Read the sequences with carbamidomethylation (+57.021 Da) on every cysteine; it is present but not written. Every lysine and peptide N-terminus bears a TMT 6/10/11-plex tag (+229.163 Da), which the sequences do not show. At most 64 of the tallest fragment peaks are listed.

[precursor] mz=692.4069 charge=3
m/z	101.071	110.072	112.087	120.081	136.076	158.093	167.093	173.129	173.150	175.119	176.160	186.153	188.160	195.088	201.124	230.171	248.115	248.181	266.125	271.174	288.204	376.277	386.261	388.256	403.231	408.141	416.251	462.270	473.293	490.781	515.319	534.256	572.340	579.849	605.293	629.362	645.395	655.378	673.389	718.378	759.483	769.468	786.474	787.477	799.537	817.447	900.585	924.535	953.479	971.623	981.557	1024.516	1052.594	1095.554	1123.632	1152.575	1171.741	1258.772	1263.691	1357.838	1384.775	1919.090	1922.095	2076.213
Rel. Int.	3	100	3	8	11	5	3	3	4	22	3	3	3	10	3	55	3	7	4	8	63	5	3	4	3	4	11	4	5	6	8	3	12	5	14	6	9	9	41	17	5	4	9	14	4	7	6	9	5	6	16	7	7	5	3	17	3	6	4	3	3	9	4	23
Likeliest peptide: CGSALVSSLATGLKPR (prob. 0.90)
Formula: C84[13C]8H161N23[15N]2O26S
Calculated monoisotopic mass: 2074.1974 Da
Precursor mass error: +0.7 ppm
Source protein: CWF19-like protein 1 (CWF19L1, Q69YN2)
Species: Homo sapiens
Residues the ladder does not order: C1-S3, S8-L9, G12-P15
Peak labels: 230.171 [whole tag], 175.119 [y1], 718.378 [b5], 605.293 [b4], 817.447 [b6], 900.585 [y6], 971.623 [y7], 1258.772 [y10], 158.093 [y1-NH3], 799.537 [y5], 1357.838 [y11], 1171.741 [y9], 534.256 [b3], 112.087 [imm R-NH3]

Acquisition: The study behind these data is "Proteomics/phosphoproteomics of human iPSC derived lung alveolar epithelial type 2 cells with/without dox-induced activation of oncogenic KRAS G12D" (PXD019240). The biological material was derived from Homo sapiens. Sample conditions: strain: iPSC line with NKX2-1 GFP and SFTPC tdTomato reporters; material: iPSC-derived alveolar epithelial type 2 cells; genotype: doxycycline-inducible KRAS G12D in AAVS1; extract: whole proteome; tmt mix: doxycycline vs vehicle. The digesting enzyme was trypsin. The spectra were recorded on Q Exactive HF-X. Charge deconvolution was applied to those fragments whose charge was readable.